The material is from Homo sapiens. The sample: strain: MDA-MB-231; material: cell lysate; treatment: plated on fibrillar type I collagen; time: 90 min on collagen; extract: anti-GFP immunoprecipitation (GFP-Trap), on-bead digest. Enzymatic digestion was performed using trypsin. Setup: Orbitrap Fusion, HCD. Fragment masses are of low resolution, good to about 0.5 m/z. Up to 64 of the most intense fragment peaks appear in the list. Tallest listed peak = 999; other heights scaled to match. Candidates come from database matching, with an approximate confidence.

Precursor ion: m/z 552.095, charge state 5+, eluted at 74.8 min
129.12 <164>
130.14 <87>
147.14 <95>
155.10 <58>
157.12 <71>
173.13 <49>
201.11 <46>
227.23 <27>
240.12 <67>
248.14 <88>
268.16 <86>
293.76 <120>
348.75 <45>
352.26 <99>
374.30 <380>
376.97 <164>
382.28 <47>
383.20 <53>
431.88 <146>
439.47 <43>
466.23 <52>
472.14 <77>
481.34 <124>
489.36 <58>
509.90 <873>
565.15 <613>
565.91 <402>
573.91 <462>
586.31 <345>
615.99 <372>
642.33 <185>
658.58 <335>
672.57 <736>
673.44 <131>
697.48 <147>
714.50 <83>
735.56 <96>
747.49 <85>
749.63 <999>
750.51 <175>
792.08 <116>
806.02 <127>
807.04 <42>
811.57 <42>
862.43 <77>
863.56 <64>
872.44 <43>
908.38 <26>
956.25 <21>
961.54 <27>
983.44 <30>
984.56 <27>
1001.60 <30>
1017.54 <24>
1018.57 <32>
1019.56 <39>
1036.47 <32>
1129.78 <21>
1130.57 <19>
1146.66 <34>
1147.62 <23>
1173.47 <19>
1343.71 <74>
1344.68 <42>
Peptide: TLHEWLQQHGIPGLQGVDTRELTK, 99%
Mods: none
Molecular formula: C122H194N36O37
Calculated mass: 2755.4406 Da
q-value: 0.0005
Taxon: Homo sapiens
Measured neutral mass: 2755.439 Da
Fragment ions:
129.12 <164> y1-H2O
130.14 <87> ?
147.14 <95> y1
155.10 <58> ?
157.12 <71> ?
173.13 <49> ?
201.11 <46> ?
227.23 <27> ?
240.12 <67> ?
248.14 <88> y2
268.16 <86> ?
293.76 <120> ?
348.75 <45> ?
352.26 <99> b3
374.30 <380> y6^2
376.97 <164> ?
382.28 <47> ?
383.20 <53> ?
431.88 <146> y7^2
439.47 <43> ?
466.23 <52> ?
472.14 <77> ?
481.34 <124> ?
489.36 <58> ?
509.90 <873> y14^3 or y9^2
565.15 <613> ?
565.91 <402> ?
573.91 <462> y10^2
586.31 <345> ?
615.99 <372> b10^2
642.33 <185> ?
658.58 <335> y12^2
672.57 <736> b11^2
673.44 <131> ?
697.48 <147> y19^3
714.50 <83> ?
735.56 <96> ?
747.49 <85> y6
749.63 <999> b13^2
750.51 <175> ?
792.08 <116> ?
806.02 <127> b14^2
807.04 <42> ?
811.57 <42> ?
862.43 <77> y7
863.56 <64> ?
872.44 <43> ?
908.38 <26> b7
956.25 <21> ?
961.54 <27> y8
983.44 <30> ?
984.56 <27> ?
1001.60 <30> y9-NH3
1017.54 <24> ?
1018.57 <32> ?
1019.56 <39> b8-NH3
1036.47 <32> b8
1129.78 <21> ?
1130.57 <19> ?
1146.66 <34> y10
1147.62 <23> y10 iso1
1173.47 <19> b9
1343.71 <74> b11
1344.68 <42> b11 iso1